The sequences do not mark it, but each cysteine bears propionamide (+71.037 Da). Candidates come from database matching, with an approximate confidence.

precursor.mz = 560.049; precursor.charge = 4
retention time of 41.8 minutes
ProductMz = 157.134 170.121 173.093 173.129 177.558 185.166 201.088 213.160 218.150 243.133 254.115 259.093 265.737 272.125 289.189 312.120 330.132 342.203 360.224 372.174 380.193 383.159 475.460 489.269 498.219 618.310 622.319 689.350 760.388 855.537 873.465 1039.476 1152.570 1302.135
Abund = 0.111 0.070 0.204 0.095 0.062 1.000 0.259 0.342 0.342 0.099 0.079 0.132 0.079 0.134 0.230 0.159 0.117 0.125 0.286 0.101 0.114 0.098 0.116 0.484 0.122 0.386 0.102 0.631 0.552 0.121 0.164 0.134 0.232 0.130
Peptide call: VLEELHKAEDSLLAAEEAAAK
How sure: 0.99
Elemental formula: C97H161N25O35 | Calculated mass: 2236.1587 Da | Cleavages seen: 10 of 20 | Protein match: Isoform 6 of Tropomyosin alpha-1 chain (TPM1, P09493-6) | Protein positions: 60-80 | Residues the ladder does not order: V1-L2, E4-L12, A20-K21
Peak labels: 185.166 -> a2 | 689.350 -> y7 | 760.388 -> y8 | 489.269 -> y5 | 618.310 -> y6 | 218.150 -> y2 | 213.160 -> b2 | 360.224 -> y4 | 201.088 -> internal AE | 289.189 -> y3 | 173.093 -> internal AE-CO | 873.465 -> y9 | 312.120 -> internal AEE-H2O | 272.125 -> internal AAE | 259.093 -> internal EE | 342.203 -> b3 | 330.132 -> internal AEE | 380.193 -> internal ELH | 243.133 -> internal LE | 254.115 -> internal AAE-H2O

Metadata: This sample is of Homo sapiens origin. Conditions of this sample: material: primary hepatic stellate cells; treatment: vehicle (PBS); time: 1 h; extract: anti-His tag co-immunoprecipitation. Digestion protease: trypsin. Setup: Orbitrap Fusion, HCD.